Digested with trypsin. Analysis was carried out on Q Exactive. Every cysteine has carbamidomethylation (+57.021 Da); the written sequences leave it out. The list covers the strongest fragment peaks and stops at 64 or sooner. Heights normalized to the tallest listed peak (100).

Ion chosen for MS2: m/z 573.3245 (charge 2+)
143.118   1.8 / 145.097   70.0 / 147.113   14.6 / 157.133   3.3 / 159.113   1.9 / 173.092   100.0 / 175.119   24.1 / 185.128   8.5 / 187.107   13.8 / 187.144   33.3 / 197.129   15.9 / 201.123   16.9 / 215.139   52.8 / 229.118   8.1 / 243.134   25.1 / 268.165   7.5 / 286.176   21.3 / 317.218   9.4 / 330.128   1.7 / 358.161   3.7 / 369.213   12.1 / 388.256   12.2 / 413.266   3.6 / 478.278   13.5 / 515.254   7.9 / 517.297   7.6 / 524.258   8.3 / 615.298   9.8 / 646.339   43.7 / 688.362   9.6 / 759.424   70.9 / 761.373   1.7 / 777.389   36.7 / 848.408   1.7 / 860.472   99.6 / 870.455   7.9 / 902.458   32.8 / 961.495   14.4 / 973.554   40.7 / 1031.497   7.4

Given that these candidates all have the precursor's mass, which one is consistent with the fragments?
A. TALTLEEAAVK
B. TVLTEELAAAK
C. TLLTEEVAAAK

It's A: TALTLEEAAVK. Matched fragment ions of the b and y series: 10 for A, 2 for B and 2 for C.

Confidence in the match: confident
Peak annotations:
145.097,a_2+
147.113,y_1+
157.133,int AL-CO
173.092,b_2+
185.128,int AL
187.144,int LT-CO
197.129,int LT-H2O
215.139,int LT
243.134,int LE
268.165,b_3-H2O+
286.176,b_3+
317.218,y_3+
330.128,int EEA
369.213,b_4-H2O+
388.256,y_4+
478.278,y_9-H2O++
517.297,y_5+
646.339,y_6+
759.424,y_7+
860.472,y_8+
973.554,y_9+